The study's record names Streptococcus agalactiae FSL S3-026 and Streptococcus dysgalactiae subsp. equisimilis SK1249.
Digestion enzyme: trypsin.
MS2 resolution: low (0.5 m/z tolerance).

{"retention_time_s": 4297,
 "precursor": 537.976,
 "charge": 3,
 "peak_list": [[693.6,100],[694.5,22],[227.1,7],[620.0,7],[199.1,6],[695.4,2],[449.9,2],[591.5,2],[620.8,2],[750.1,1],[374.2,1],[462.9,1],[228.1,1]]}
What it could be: {"LIFGIGLSLHDAIDK": "very likely"}
Calculated mass: 1610.9032 Da
Bond coverage: 1 of 14
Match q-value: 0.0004
Residues whose order the peaks leave open: F3-K15
Fragment annotation: 693.6 = y13++; 227.1 = b2+; 199.1 = a2+